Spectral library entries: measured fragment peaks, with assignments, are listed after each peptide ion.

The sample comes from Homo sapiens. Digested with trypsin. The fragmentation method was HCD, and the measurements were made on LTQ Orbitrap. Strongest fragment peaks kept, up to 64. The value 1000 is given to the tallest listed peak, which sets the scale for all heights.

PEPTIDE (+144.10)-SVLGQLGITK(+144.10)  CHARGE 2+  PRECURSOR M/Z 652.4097
100.084 <36>
101.087 <97>
103.054 <64>
119.048 <30>
120.081 <141>
129.065 <39>
130.065 <54>
132.080 <44>
136.075 <68>
141.065 <30>
141.101 <30>
143.117 <37>
145.108 <353> <tag ion>
148.880 <35>
155.080 <37>
169.133 <31>
175.118 <49>
181.096 <30>
197.127 <31>
204.145 <182> <a1+>
213.086 <28>
214.130 <101>
232.140 <397> <b1+>
246.192 <60>
274.187 <32> <y1-NH3+>
283.262 <31>
291.214 <680> <y1+>
301.198 <34>
303.214 <106> <a2+>
313.197 <43> <b2-H2O+>
330.225 <57>
331.208 <427> <b2+>
348.235 <77>
362.253 <53>
374.249 <44> <y2-H2O+>
378.247 <28>
386.265 <32>
388.269 <155>
390.283 <34>
392.261 <1000> <y2+>
402.245 <72>
404.298 <57>
416.297 <229> <a3+>
444.292 <374> <b3+>
501.313 <188> <b4+>
505.345 <165> <y3+>
518.340 <162>
544.357 <38> <y4-H2O+>
562.366 <662> <y4+>
601.377 <71> <a5+>
605.343 <40>
629.371 <394> <b5+>
643.406 <99> <prec-H2O++>
643.900 <112> <prec-NH3++>
675.450 <362> <y5+>
714.462 <33> <a6+>
742.456 <130> <b6+>
786.485 <38> <y6-NH3+>
799.477 <88> <b7+>
803.510 <31> <y6+>
860.529 <264> <y7+>
973.613 <64> <y8+>
1072.680 <29> <y9+>
1159.716 <35>
P(correct): 99%